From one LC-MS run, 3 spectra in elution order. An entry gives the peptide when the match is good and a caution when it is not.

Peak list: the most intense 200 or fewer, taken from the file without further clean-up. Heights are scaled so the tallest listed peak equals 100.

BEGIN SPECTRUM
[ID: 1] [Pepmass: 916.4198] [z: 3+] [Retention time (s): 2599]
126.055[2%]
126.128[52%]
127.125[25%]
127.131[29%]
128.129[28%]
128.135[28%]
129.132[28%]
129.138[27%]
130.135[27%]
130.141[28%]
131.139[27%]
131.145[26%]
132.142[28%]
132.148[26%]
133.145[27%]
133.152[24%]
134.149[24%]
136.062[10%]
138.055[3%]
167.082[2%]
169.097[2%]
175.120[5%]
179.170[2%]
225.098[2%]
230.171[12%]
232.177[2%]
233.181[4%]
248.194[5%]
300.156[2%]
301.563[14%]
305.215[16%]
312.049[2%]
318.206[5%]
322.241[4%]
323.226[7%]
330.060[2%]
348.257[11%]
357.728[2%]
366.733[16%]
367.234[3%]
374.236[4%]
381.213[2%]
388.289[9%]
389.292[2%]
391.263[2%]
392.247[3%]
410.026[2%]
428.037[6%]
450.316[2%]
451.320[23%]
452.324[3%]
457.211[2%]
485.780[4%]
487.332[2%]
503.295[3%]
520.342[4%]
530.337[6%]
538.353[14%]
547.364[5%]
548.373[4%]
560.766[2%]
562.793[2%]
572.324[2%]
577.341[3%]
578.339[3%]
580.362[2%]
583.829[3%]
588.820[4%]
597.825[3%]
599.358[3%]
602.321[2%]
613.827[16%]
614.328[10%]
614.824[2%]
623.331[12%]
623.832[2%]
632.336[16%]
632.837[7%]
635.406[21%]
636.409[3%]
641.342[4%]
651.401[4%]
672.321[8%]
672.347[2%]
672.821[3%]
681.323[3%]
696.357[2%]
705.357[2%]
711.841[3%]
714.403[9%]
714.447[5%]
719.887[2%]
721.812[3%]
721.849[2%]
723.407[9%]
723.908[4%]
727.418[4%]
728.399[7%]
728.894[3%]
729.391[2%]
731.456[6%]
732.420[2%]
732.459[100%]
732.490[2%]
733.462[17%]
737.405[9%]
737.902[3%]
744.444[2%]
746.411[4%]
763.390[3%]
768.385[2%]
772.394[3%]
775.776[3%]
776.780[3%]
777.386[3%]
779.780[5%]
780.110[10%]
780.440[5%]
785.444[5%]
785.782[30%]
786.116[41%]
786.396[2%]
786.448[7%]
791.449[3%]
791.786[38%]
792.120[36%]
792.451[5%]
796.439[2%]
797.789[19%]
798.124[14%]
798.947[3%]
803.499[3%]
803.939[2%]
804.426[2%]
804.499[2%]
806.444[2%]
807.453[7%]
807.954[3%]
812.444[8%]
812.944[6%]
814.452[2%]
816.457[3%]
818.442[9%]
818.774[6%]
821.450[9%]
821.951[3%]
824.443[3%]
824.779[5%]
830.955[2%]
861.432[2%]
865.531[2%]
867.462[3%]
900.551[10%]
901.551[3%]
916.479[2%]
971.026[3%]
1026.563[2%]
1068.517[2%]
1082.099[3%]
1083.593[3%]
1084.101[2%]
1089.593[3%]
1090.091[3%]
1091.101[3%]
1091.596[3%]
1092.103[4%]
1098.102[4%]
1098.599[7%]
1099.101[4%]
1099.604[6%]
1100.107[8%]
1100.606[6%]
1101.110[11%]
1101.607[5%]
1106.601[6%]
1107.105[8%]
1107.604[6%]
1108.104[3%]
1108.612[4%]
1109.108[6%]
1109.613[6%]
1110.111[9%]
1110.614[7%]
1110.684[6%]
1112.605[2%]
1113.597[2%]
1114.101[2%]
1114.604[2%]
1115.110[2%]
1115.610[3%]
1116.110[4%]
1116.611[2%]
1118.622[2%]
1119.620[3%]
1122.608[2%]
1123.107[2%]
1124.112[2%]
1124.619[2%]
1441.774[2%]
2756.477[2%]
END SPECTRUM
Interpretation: [TMTpro]-SRS[Phospho]QS[Phospho]RS[Phospho]HS[Phospho]PLPAPPSK[TMTpro]
How sure: very low, 25%
Runners-up: [TMTpro]-S[Phospho]RS[Phospho]QSRS[Phospho]HS[Phospho]PLPAPPSK[TMTpro] (very low, 20%); [TMTpro]-S[Phospho]RSQS[Phospho]RS[Phospho]HS[Phospho]PLPAPPSK[TMTpro] (very low, 20%); [TMTpro]-S[Phospho]RS[Phospho]QS[Phospho]RSHS[Phospho]PLPAPPSK[TMTpro] (very low, 20%)
These differ only in where the modification sits.
Fragment annotation for the leading candidate: tag reporter = 126.128, tag reporter = 127.125, tag reporter = 127.131, tag reporter = 128.129, tag reporter = 128.135, tag reporter = 129.132, tag reporter = 129.138, tag reporter = 130.135, tag reporter = 130.141, tag reporter = 131.139, tag reporter = 131.145, tag reporter = 132.142, tag reporter = 132.148, tag reporter = 133.145, tag reporter = 133.152, tag reporter = 134.149, tag ion = 305.215, y3(2+) = 318.206, y4-H2O(2+) = 357.728, y4(2+) = 366.733, y4(2+) M+1 = 367.234, b1 = 392.247, y1 = 451.320, y1 M+1 = 452.324, y2-H2O = 520.342, b2-H2O = 530.337, y2 = 538.353, y3 = 635.406, y3 M+1 = 636.409, y4-H2O = 714.447, y4 = 732.459, y4 M+1 = 733.462, y5 = 803.499, y5 M+1 = 804.499, y6 = 900.551, y6 M+1 = 901.551, y8 = 1110.684

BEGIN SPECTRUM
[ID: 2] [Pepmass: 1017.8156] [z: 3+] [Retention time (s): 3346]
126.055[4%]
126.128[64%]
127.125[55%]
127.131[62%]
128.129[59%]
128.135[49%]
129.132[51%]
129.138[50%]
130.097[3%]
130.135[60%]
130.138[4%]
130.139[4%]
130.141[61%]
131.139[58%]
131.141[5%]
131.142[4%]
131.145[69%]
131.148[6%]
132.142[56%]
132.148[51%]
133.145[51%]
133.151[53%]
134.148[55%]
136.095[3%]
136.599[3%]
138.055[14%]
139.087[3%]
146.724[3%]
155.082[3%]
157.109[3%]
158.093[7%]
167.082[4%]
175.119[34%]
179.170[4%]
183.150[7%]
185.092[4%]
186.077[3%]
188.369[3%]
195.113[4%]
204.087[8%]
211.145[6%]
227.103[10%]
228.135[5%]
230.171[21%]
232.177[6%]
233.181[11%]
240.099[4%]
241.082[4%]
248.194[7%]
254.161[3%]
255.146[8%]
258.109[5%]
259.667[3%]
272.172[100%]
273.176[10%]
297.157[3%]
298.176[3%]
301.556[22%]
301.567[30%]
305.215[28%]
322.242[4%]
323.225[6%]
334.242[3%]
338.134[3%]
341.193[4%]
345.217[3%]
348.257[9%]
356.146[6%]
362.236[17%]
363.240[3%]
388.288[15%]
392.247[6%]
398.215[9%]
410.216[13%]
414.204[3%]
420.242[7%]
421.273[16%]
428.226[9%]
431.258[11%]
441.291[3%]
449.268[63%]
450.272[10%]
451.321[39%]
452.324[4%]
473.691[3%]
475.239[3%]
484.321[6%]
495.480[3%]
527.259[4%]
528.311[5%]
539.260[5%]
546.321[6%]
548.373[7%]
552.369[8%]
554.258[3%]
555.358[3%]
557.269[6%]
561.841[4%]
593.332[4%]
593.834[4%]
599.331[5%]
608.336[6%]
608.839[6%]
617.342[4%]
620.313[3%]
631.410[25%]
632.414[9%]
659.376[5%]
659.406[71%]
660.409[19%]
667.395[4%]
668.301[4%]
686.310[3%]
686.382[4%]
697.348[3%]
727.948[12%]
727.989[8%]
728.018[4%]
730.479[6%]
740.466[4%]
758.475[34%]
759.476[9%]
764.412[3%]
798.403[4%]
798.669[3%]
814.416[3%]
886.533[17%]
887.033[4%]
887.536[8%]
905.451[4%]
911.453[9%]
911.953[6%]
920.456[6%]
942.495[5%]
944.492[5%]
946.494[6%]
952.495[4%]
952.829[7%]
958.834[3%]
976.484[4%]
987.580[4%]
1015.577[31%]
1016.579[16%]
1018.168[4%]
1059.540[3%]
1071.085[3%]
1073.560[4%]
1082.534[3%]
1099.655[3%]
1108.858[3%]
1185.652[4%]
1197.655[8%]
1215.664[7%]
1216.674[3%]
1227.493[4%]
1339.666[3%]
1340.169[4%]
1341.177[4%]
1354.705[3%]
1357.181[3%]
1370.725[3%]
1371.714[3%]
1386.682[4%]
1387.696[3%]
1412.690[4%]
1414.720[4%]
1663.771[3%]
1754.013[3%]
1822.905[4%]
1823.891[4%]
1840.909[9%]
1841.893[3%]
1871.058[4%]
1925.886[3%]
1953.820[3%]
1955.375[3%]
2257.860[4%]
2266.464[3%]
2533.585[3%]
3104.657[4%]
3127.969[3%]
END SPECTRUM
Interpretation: [TMTpro]-GSPIVQEPEEAS[Phospho]EPK[TMTpro]EESS[Phospho]PR isolated at M+1
How sure: high, 95%
Fragment annotation: tag reporter = 126.128, tag reporter = 127.125, tag reporter = 127.131, tag reporter = 128.129, tag reporter = 128.135, tag reporter = 129.132, tag reporter = 129.138, tag reporter = 130.135, tag reporter = 130.138, tag reporter = 130.139, tag reporter = 130.141, tag reporter = 131.139, tag reporter = 131.141, tag reporter = 131.142, tag reporter = 131.145, tag reporter = 131.148, tag reporter = 132.142, tag reporter = 132.148, tag reporter = 133.145, tag reporter = 133.151, tag reporter = 134.148, y1-H2O = 157.109, y1-NH3 = 158.093, int SP-H2O = 167.082, y1 = 175.119, int PI-CO = 183.150, int SP = 185.092, int PI = 211.145, int EP = 227.103, int VQ = 228.135, int QE-H2O = 240.099, y2-H2O = 254.161, y2-NH3 = 255.146, int QE = 258.109, y2 = 272.172, y2 M+1 = 273.176, int SPI = 298.176, tag ion = 305.215, a1 = 334.242, int EPE-H2O = 338.134, y3-H3PO4 = 341.193, int EPE = 356.146, b1 = 362.236, b1 M+1 = 363.240, a2 = 421.273, y4-H3PO4 = 428.226, b2-H2O = 431.258, b2 = 449.268, b2 M+1 = 450.272, b3-H2O = 528.311, b3 = 546.321, y5-H3PO4 = 557.269, y8-H3PO4(2+) = 608.336, y8-H3PO4(2+) M+1 = 608.839, a4 = 631.410, a4 M+1 = 632.414, b4 = 659.406, b4 M+1 = 660.409, y6-H3PO4 = 686.310, a5 = 730.479, b5-H2O = 740.466, b5 = 758.475, b5 M+1 = 759.476, b6 = 886.533, b6 M+1 = 887.536, a7 = 987.580, b7 = 1015.577, b7 M+1 = 1016.579, y8-H3PO4 = 1215.664, y8-H3PO4 M+1 = 1216.674, b10 = 1370.725

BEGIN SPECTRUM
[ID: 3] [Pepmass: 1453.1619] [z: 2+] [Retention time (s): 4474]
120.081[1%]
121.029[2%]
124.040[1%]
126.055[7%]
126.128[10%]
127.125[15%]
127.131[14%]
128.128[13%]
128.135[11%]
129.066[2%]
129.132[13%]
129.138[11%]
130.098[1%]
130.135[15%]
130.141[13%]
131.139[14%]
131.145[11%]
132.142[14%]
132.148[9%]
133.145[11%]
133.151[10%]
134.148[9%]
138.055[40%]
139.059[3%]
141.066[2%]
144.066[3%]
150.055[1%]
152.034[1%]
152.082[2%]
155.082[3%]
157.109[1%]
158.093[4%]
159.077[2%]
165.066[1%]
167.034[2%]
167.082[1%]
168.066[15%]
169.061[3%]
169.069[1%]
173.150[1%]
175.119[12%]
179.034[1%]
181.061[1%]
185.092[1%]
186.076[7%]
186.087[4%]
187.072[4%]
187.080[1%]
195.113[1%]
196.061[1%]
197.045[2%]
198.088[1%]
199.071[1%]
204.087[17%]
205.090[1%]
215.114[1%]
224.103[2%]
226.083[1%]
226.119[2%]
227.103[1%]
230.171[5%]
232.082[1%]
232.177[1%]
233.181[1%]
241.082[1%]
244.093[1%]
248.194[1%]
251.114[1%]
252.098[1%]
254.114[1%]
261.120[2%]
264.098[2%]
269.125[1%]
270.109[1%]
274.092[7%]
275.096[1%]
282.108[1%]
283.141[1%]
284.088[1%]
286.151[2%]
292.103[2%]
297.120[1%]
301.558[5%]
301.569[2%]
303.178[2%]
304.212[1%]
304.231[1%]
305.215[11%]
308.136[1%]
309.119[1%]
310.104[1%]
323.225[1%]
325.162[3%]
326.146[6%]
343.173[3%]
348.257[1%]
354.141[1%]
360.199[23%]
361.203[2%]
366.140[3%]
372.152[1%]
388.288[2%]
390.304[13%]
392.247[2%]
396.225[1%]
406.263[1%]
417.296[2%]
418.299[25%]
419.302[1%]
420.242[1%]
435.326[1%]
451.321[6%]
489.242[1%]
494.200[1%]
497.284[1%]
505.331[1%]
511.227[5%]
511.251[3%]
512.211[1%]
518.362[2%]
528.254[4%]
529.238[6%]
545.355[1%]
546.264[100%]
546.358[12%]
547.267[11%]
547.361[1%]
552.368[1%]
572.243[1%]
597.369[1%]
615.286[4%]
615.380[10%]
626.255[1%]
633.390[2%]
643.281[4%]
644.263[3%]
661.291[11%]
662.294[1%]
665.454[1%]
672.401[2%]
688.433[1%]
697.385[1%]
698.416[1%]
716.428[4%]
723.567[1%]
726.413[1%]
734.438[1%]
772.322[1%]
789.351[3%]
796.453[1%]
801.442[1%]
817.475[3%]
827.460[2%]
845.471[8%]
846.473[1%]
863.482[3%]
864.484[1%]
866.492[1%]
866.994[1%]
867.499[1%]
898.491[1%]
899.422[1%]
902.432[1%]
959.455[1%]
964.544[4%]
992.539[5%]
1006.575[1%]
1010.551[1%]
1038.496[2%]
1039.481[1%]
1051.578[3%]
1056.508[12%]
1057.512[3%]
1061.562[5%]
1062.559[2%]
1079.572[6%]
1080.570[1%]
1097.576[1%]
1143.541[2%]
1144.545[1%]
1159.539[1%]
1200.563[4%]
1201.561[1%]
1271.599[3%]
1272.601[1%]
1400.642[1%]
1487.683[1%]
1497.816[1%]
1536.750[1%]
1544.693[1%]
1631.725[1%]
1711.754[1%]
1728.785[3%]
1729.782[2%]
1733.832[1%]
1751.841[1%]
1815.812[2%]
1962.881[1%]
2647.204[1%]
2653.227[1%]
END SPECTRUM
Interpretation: [TMTpro]-LQSTEFSPS[Phospho]GSEAGSPGLQN[Deamidated]GEGQR
How sure: high, 90%
Fragment annotation: Imm-F = 120.081, tag reporter = 126.128, tag reporter = 127.125, tag reporter = 127.131, tag reporter = 128.128, tag reporter = 128.135, int AG = 129.066, tag reporter = 129.132, tag reporter = 129.138, tag reporter = 130.135, tag reporter = 130.141, tag reporter = 131.139, tag reporter = 131.145, tag reporter = 132.142, tag reporter = 132.148, tag reporter = 133.145, tag reporter = 133.151, tag reporter = 134.148, int PG = 155.082, y1-H2O = 157.109, y1-NH3 = 158.093, int GE-CO = 159.077, int SP-H2O = 167.082, int GE-H2O = 169.061, y1 = 175.119, int SP = 185.092, int GQ = 186.087, int GE = 187.072, int QN[Deamidated] = 244.093, y2-NH3 = 286.151, y2 = 303.178, tag ion = 305.215, y3-NH3 = 343.173, y3 = 360.199, y3 M+1 = 361.203, int GEGQ = 372.152, a1 = 390.304, int PGLQ = 396.225, b1 = 418.299, b1 M+1 = 419.302, y4 = 489.242, int PGLQN[Deamidated] = 511.251, a2 = 518.362, y5-H2O = 528.254, y5-NH3 = 529.238, y5 = 546.264, b2 = 546.358, y5 M+1 = 547.267, b2 M+1 = 547.361, b3-H2O = 615.380, b3 = 633.390, y6-H2O = 643.281, y6-NH3 = 644.263, y6 = 661.291, y6 M+1 = 662.294, b4-H2O = 716.428, b4 = 734.438, y7-NH3 = 772.322, y7 = 789.351, b5-H2O = 845.471, b5-H2O M+1 = 846.473, b5 = 863.482, b5 M+1 = 864.484, y8 = 902.432, y9 = 959.455, b6-H2O = 992.539, b6 = 1010.551, y10-H2O = 1038.496, y10-NH3 = 1039.481, y10 = 1056.508, y10 M+1 = 1057.512, b7-H2O = 1079.572, b7-H2O M+1 = 1080.570, b7 = 1097.576, y11 = 1143.541, y11 M+1 = 1144.545, y12 = 1200.563, y12 M+1 = 1201.561, y13 = 1271.599, y13 M+1 = 1272.601, y14 = 1400.642, y15 = 1487.683, b12-H3PO4 = 1536.750, y16 = 1544.693, b15-H3PO4 = 1751.841

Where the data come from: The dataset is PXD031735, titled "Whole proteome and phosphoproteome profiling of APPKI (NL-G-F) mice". The origin of the sample is Mus musculus. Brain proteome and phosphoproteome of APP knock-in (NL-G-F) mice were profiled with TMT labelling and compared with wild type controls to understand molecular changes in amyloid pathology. The sample: material: brain. The protease used was trypsin. Fragmentation: HCD; instrument: Q Exactive HF.